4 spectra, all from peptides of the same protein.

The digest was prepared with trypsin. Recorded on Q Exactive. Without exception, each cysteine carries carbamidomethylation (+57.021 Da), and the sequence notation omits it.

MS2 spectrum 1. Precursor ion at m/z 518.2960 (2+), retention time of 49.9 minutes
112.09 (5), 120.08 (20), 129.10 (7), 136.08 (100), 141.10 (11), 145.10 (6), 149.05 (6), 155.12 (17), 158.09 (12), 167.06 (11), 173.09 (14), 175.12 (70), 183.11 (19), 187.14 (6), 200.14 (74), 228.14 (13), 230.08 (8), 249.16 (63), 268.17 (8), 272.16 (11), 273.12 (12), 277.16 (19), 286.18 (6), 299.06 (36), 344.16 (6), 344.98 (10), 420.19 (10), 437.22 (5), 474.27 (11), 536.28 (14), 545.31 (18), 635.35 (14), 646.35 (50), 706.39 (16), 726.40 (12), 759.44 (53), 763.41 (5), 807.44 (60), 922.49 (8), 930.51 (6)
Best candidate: LYITALADR
Confidence: very strong, 99%
Competing matches: none close
Marked peaks:
Imm-R-17	112.09
Imm-Y	136.08
TA-28 internal	145.10
y1-17	158.09
TA internal	173.09
y1	175.12
a2	249.16
ITA-18 internal	268.17
y2-17	273.12
b2	277.16
ITA internal	286.18
y3-17	344.16
y4	474.27
y5	545.31
y6	646.35
y7	759.44
y8	922.49

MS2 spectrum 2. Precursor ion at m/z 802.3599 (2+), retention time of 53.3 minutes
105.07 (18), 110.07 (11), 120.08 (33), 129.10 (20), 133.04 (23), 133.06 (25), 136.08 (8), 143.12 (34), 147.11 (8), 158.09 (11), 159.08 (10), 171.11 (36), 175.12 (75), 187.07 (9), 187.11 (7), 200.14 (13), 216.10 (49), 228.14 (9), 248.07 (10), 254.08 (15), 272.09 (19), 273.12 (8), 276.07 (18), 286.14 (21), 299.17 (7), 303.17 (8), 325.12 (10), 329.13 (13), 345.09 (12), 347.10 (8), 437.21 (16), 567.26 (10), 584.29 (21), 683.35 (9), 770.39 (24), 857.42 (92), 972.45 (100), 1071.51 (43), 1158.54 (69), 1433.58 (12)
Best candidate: VADCSVDSSVFFDR
Confidence: very strong, 99%
Competing matches: none close
Marked peaks:
Imm-F	120.08
Imm-C(cam)	133.04
a2	143.12
y1-17	158.09
AD-28 internal	159.08
b2	171.11
y1	175.12
AD internal	187.07
SV internal	187.11
CS internal	248.07
y2-17	273.12
DC internal	276.07
b3	286.14
ADC internal	347.10
y3	437.21
y4-17	567.26
y4	584.29
y5	683.35
y6	770.39
y7	857.42
y8	972.45
y9	1071.51
y10	1158.54
y12	1433.58

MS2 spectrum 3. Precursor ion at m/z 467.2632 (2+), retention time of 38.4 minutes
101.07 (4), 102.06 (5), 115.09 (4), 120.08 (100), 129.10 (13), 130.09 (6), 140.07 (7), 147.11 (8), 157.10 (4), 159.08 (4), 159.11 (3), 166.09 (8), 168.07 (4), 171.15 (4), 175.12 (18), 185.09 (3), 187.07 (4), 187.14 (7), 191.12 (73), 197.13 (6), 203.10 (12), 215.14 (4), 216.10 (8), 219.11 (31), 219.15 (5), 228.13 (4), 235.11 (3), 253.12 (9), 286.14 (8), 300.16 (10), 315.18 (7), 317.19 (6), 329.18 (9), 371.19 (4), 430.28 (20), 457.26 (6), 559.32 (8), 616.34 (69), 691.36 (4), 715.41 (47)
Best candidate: AFVGEIAAR
Confidence: very strong, 99%
Competing matches: none close
Marked peaks:
Imm-E	102.06
Imm-F	120.08
VG-28 internal	129.10
VG internal	157.10
GE-28 internal	159.08
y1	175.12
GE internal	187.07
a2	191.12
b2	219.11
VGE internal	286.14
y3	317.19
y4	430.28
y5	559.32
y6	616.34
y7	715.41

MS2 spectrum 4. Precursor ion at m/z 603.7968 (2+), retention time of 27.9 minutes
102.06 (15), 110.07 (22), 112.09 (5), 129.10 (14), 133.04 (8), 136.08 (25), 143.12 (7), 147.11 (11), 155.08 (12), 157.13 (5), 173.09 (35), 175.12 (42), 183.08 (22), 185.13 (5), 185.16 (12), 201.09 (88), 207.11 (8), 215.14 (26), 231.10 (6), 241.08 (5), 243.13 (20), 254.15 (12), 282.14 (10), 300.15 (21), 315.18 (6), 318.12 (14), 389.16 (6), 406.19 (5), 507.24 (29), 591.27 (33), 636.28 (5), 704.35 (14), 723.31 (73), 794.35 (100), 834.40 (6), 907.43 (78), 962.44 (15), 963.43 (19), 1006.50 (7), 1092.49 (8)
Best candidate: EAVLASETACR
Confidence: very strong, 99%
Competing matches: none close
Marked peaks:
a1	102.06
Imm-R-17	112.09
Imm-C(cam)	133.04
LA-28 internal	157.13
a2	173.09
y1	175.12
b2-18	183.08
LA internal	185.13
b2	201.09
ET internal	231.10
b3-18	282.14
b3	300.15
y2-17	318.12
y3-17	389.16
y3	406.19
y4	507.24
y5	636.28
y6	723.31
y7	794.35
y8	907.43
y9	1006.50

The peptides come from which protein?
ATP-grasp domain-containing protein (HMPREF9195_02107, A0AA87TFT6, Treponema medium).

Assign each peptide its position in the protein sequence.
LYITALADR (244-252), AFVGEIAAR (308-316), EAVLASETACR (432-442), VADCSVDSSVFFDR (523-536).

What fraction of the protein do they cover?
Of 650 residues, they cover 43 (7%).